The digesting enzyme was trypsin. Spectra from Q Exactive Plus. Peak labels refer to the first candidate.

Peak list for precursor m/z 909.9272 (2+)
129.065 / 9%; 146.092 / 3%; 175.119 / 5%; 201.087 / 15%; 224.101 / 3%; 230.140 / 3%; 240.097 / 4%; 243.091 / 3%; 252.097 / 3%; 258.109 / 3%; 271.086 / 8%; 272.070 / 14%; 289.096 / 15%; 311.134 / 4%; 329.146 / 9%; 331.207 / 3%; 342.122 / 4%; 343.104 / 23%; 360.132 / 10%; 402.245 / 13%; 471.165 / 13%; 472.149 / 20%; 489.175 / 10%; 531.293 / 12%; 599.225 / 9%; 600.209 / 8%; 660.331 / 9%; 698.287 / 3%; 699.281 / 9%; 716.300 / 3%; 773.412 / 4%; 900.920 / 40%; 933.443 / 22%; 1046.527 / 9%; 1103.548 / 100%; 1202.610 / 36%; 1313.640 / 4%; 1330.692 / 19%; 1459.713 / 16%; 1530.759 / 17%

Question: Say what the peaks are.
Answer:
1103.548 y10
900.920 parent-H2O++
1202.610 y11
343.104 b3-NH3
933.443 y8
472.149 b4-NH3
1530.759 y14
1459.713 y13
201.087 internal AE
289.096 b2
272.070 b2-NH3
402.245 y4
471.165 b4-H2O
531.293 y5
489.175 b4
360.132 b3
129.065 internal AG
1046.527 y9
329.146 internal AEQ
660.331 y6
599.225 b5-H2O
699.281 b6-NH3
271.086 b2-H2O
600.209 b5-NH3
175.119 y1
342.122 b3-H2O
773.412 y7
311.134 internal AEQ-H2O
1313.640 y12-NH3
240.097 internal EQ-H2O
716.300 b6
331.207 y3
258.109 internal EQ
698.287 b6-H2O

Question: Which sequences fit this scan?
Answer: QC[Carbamidomethyl]AEQVGLC[Carbamidomethyl]LEEAGVR - 0.99

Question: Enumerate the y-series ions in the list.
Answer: y1, y3, y4, y5, y6, y7, y8, y9, y10, y11, y13 and y14.

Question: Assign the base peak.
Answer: Peak m/z 1103.548 -> y10: the last 10 residues (GLCLEEAGVR), charge 1+.

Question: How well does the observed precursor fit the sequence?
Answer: Referenced to the computed m/z of 909.9273, the error is -0.1 ppm.

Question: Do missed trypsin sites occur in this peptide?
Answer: Missed sites: 0.